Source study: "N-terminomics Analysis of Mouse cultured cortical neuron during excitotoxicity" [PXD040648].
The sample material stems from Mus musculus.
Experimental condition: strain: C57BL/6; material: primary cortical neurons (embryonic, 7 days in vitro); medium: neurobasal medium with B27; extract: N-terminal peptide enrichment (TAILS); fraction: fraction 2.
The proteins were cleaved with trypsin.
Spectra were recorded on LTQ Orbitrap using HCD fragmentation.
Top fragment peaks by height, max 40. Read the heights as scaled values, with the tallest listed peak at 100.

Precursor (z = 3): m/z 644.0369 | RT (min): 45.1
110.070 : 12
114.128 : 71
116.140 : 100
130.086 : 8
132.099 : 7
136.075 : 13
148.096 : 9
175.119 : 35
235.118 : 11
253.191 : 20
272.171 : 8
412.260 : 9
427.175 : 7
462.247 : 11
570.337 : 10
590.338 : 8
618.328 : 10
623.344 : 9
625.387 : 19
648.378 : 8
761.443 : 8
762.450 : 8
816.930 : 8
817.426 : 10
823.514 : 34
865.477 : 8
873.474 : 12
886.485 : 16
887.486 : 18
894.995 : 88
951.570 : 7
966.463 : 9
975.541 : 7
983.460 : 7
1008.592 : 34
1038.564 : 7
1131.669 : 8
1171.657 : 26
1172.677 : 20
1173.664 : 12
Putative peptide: [Dimethyl]-LK[Dimethyl]STC[Carbamidomethyl]IYGGAPK[Dimethyl]GPQIR [highly likely, 90%]
Modifications: dimethylation on the N-terminus, dimethylation on K2, carbamidomethylation on C5 and dimethylation on K12
Formula: C87H148N24O23S
Calculated mass: 1929.0870 Da
Precursor mass error: +1.0 ppm
Intensity explained: 49%
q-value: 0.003
Measured neutral mass: 1929.089 Da
Order taken from the database: S3-I6, G9-A10, P11-K12, G13-I16
Interpreted peaks:
- a1+, 114.128
- imm. Y, 136.075
- y1+, 175.119
- y7++, 412.260
- y5+, 570.337
- y15++, 816.930
- y15++ iso1, 817.426
- y7+, 823.514
- y16-NH3++, 886.485
- y16++, 894.995
- y9+, 951.570
- y10+, 1008.592
- y11+, 1171.657